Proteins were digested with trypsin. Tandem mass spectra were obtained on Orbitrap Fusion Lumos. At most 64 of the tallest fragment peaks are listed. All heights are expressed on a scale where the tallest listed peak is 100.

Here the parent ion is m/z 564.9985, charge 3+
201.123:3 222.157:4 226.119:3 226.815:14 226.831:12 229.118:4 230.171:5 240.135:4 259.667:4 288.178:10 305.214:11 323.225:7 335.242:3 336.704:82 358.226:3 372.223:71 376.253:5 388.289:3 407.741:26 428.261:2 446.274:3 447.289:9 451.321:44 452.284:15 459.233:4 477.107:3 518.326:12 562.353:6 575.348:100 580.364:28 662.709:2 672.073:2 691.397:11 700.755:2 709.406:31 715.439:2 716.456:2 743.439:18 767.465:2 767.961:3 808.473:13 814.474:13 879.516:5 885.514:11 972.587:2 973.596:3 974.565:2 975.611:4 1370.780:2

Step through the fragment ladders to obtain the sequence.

From precursor m/z 564.9985 and charge 3+, the neutral mass comes to 1691.974 Da.

With water plus a proton (19.018) as the starting point, the y ladder from the C-terminus reads:
y1 451.321: +432.303 = K(+304.21)
y2 580.364: +129.043 = E
y3 709.406: +129.042 = E
y4 808.473: +99.067 = V
y5 879.516: +71.043 = A
Gap between the last y ion and the whole peptide (MH+): 813.46 = unidentified residues

We read the b series from the N-terminus, starting from a proton (1.007):
b1 376.253: +375.246 = A with the terminal +304.21
b2 447.289: +71.036 = A
b3 518.326: +71.037 = A
b4 575.348: +57.022 = G
b6 743.439: +168.091 = possibly A + P (order not shown)
b7 814.474: +71.035 = A
b8 885.514: +71.040 = A

Sequence with mass gaps: (+304.21)-AAAG{168.091}AAVEEK(+304.21).

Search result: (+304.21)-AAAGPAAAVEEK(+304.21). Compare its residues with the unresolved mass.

The gap of 168.091 is PA, calculated 168.090.
Its calculated mass is 1691.970 Da, and the precursor gives 1691.974.

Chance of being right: 0.99
Fragment ions:
int. VE-CO	201.123
int. AGP	226.119
int. VE	229.118
int. PAA	240.135
whole tag	305.214
b1	376.253
b2	447.289
y1	451.321
b3	518.326
y2-H2O	562.353
b4	575.348
y2	580.364
y3-H2O	691.397
y3	709.406
a6	715.439
b6	743.439
y4	808.473
b7	814.474
y5	879.516
b8	885.514